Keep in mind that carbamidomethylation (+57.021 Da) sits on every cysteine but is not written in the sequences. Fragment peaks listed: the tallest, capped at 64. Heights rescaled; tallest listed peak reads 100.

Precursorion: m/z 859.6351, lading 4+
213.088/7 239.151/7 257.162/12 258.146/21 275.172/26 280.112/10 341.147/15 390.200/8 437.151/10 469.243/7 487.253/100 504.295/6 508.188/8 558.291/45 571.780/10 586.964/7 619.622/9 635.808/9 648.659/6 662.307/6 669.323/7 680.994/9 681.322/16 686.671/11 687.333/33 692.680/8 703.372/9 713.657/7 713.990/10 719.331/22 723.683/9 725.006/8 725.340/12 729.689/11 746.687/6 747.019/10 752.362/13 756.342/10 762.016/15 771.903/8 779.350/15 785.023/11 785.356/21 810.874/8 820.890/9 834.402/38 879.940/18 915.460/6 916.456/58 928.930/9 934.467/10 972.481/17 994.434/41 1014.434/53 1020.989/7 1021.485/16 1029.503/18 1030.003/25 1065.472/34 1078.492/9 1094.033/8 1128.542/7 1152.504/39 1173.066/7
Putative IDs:
- FLSRS[+79.9663]VEDVRPHHTDANNQSACFEAPDQK (prob. 75%)
- FLS[+79.9663]RSVEDVRPHHTDANNQSACFEAPDQK (prob. 25%)
Localization is not certain.
Observed mass: 3434.511 Da
Identified fragments for the leading candidate: {"y2+": 275.172, "y3+": 390.200, "y4+": 487.253, "y5+": 558.291, "y6+": 687.333, "y7+": 834.402, "y8+": 994.434, "y9+": 1065.472, "y10+": 1152.504, "b4+": 504.295, "b8+": 1014.434, "b12++": 752.362, "b13++": 820.890, "b15++": 928.930, "b15+++": 619.622, "b17+++": 681.322, "b18++": 1078.492, "b18+++": 719.331, "b19+++": 762.016, "y2-H2O+": 257.162, "y2-NH3+": 258.146, "y4-H2O+": 469.243, "y6-H2O+": 669.323, "b8-H3PO4+": 916.456, "b12-H3PO4++": 703.372, "b13-H3PO4++": 771.903, "b15-H3PO4++": 879.940, "b16-H3PO4++": 915.460, "b17-H3PO4++": 972.481, "b18-H3PO4++": 1029.503, "int. PD": 213.088, "int. PDQ": 341.147, "int. CFE": 437.151, "int. ACFE": 508.188, "b18-H3PO4++ 13C": 1030.003}

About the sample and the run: Species listed for the study: Saccharomyces cerevisiae and Homo sapiens. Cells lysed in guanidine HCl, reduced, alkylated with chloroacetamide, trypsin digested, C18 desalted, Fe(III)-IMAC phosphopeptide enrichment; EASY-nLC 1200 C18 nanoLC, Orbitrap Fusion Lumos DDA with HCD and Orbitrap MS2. The sample: extract: phosphopeptides (Fe(III)-IMAC enrichment). The instrument in this experiment was Orbitrap Fusion Lumos.